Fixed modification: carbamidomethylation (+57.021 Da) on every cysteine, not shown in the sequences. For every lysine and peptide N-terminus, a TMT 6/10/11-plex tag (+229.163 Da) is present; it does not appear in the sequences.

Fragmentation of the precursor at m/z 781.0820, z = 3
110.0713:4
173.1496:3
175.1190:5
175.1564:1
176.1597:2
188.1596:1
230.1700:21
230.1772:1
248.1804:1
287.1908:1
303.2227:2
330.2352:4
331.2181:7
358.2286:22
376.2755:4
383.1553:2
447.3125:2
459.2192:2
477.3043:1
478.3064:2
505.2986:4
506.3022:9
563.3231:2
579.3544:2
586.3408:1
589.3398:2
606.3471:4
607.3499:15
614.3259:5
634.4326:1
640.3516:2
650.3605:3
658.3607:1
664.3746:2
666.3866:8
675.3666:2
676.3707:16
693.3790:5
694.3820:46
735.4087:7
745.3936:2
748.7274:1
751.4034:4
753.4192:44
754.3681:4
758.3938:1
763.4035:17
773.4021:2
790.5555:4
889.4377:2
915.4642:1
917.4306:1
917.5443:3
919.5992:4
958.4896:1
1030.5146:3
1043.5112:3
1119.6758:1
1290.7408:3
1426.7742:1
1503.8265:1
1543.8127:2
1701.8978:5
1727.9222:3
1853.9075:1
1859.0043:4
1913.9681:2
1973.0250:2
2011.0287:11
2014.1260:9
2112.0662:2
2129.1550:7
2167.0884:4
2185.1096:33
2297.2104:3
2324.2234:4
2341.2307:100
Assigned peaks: [(175.12, "y1"), (230.17, "cleaved tag"), (303.22, "a1"), (331.22, "b1"), (614.33, "y6"), (640.35, "b4"), (1043.51, "y11"), (1701.90, "y15"), (1727.92, "b13"), (1913.97, "y17"), (2011.03, "y18"), (2341.23, "precursor")]
Top candidate: TPPDSVKDASAAEPAAAER - 90%
Mods: only the fixed ones; Elemental formula: C94[13C]8H167N25[15N]2O35; Mass error: -3.6 ppm; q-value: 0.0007; Species: Homo sapiens; Precursor neutral mass: 2340.224 Da; Order not fixed by the main ion series: P3-D4, S5-D8, A9-E13, P14-E18

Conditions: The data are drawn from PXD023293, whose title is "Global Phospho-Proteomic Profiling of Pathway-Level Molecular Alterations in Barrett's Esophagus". The sample under study is from Homo sapiens. Experimental condition: material: esophageal biopsy; multiplexed: Barrett's esophagus, paired adjacent normal and non-Barrett's control biopsies. Digestion protease: trypsin. The experiment used Q Exactive HF-X as its mass spectrometer. Peaks come from MaxQuant's processed lists, in which most multiply charged fragments are given as 1+.